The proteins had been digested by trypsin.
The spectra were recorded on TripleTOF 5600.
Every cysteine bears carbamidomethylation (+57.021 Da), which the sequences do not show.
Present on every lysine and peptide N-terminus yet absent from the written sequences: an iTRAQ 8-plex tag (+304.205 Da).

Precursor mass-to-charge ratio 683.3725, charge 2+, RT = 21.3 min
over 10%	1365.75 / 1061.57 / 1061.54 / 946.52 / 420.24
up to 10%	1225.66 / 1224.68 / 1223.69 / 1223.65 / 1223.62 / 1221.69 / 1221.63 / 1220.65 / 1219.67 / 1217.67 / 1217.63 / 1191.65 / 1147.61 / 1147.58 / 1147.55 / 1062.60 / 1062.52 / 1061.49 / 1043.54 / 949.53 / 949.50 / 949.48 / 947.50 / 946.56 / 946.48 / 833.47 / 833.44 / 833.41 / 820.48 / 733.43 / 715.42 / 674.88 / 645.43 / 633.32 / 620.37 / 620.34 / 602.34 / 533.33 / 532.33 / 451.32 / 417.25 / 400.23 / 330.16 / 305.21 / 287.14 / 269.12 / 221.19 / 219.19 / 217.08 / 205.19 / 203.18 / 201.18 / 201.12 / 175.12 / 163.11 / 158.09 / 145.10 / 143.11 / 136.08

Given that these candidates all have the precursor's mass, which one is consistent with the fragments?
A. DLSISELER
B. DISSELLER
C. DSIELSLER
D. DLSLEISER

A

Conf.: 0.99
Fragment annotation: 158.09 [y1-17]; 175.12 [y1]; 287.14 [y2-17]; 330.16 [internal ISE]; 400.23 [y3-17]; 417.25 [y3]; 420.24 [b1]; 533.33 [b2]; 602.34 [b3-18]; 620.34 [b3]; 633.32 [y5]; 674.88 [prec-17^2+]; 715.42 [b4-18]; 733.43 [b4]; 820.48 [b5]; 833.44 [y7]; 946.52 [y8]; 949.50 [b6]; 1062.60 [b7]; 1191.65 [b8]; 1365.75 [prec]